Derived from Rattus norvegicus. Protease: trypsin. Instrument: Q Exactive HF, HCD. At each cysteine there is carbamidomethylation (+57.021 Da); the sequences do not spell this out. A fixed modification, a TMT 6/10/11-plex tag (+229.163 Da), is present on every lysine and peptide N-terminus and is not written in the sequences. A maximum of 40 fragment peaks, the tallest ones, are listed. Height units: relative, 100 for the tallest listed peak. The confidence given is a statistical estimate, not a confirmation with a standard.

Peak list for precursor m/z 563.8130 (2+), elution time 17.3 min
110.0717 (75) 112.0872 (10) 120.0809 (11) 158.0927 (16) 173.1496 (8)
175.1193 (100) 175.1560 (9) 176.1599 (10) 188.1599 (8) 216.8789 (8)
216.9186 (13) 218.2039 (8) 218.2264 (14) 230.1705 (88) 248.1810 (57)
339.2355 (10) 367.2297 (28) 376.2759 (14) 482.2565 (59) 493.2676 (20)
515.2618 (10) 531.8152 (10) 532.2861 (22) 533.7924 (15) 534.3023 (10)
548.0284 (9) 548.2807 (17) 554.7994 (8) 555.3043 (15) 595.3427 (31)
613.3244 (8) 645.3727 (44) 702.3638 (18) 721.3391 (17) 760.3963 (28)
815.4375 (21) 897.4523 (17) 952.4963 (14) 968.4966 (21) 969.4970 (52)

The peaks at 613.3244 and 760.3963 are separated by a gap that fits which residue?
The gap is 147.0719, which matches phenylalanine (F), residue mass 147.0684.

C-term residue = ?
R = arginine.

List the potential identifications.
HFGMLHR (confidence 90%)

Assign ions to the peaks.
110.07 → immonium H
112.09 → immonium R-NH3
120.08 → immonium F
158.09 → y1-NH3
175.12 → y1
230.17 → whole tag
339.24 → a1
367.23 → b1
554.80 → parent-H2O++
555.30 → parent-NH3++
613.32 → y5
702.36 → b4
760.40 → y6
815.44 → b5
952.50 → b6

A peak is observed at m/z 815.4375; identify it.
m/z 815.4375 is b5: the first 5 residues (HFGML), charge 1+.